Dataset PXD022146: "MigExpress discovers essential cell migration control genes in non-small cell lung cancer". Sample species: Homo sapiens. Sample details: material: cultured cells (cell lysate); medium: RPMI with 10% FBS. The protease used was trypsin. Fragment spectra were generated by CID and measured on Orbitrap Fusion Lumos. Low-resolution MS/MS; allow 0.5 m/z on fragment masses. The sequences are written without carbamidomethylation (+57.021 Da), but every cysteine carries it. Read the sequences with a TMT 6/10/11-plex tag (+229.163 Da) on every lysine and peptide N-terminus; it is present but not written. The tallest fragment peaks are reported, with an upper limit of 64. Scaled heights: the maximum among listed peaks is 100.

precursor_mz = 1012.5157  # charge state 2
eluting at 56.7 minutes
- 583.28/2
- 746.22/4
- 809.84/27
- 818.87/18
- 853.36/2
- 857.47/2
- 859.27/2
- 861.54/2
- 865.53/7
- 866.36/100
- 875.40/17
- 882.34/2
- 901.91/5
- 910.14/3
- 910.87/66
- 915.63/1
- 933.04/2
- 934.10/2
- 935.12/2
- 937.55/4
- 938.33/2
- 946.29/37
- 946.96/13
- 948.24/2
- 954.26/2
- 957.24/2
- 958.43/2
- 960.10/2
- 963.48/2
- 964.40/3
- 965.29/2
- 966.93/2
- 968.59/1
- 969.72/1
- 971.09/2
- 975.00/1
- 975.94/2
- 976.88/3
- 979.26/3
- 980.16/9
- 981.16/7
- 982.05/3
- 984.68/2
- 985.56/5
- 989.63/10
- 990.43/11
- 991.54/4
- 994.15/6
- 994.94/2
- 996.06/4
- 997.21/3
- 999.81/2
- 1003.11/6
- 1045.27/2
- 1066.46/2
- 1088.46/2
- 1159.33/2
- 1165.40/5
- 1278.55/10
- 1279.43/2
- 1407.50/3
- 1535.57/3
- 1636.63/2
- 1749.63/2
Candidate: VCNYVNWIQ(deam)QTIAAN
Confidence: moderate
Other contenders: VCNYVNWIQQ(deam)TIAAN, very low
The site of the modification is ambiguous.
Protein match: Trypsin (P00761)
Location: 217-231
Taxon: Sus scrofa
Peak labels for the first candidate: {"y7": 746.22, "b6": 979.26, "b7": 1165.40, "b8": 1278.55, "b8 isotope": 1279.43, "b9": 1407.50, "b11": 1636.63}